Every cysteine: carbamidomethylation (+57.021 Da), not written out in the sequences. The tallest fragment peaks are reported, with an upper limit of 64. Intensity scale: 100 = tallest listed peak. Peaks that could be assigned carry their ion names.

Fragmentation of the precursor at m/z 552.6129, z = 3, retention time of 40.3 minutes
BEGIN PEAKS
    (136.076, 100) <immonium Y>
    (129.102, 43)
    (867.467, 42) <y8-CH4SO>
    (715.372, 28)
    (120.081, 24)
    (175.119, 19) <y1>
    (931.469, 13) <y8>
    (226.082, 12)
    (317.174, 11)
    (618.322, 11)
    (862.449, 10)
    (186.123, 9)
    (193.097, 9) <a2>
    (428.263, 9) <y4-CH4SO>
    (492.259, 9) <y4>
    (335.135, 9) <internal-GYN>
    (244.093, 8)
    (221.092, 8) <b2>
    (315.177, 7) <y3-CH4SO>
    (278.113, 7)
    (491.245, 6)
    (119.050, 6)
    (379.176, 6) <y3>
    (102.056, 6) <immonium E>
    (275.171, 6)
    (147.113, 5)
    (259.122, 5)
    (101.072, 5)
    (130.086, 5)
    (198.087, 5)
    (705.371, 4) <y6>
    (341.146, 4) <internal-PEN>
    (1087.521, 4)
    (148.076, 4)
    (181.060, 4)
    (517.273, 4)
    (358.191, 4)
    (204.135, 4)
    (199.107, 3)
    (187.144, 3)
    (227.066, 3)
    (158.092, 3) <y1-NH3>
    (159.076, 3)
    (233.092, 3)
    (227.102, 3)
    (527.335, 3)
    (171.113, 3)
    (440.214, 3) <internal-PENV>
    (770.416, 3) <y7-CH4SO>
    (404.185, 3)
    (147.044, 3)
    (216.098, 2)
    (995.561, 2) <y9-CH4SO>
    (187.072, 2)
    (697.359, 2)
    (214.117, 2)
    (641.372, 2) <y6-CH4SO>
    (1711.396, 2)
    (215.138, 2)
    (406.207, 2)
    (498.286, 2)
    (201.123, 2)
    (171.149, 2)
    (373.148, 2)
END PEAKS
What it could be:
1. YGYNVKPENVIGM[Oxidation]R [90%]
Modified residues: oxidation on M13; Formula: C73H114N20O22S; Calculated monoisotopic mass: 1654.8137 Da; Precursor error: +1.9 ppm; Cleavages seen: 6 of 13; Protein match: phosphoserine phosphatase (FUT82_00625, A0A0B7GUH7); Precursor neutral mass: 1654.817 Da; Stretches of unproven order: Y1-G2, Y3-K6, P7-E8, N9-V10, G12-M13
Likely co-fragmented peptide: QDFPTINDR (2+), giving b2 244.093, y3 404.185, y4 517.273, y5 618.322, y6 715.372

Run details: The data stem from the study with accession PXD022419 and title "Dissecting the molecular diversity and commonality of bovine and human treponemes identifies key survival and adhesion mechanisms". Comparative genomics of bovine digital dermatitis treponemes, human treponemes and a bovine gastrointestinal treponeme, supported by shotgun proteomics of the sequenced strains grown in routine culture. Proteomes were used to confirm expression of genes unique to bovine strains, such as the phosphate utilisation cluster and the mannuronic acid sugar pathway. Experimental condition: material: cell pellet. The proteins had been digested by trypsin. The measurements were made on Q Exactive.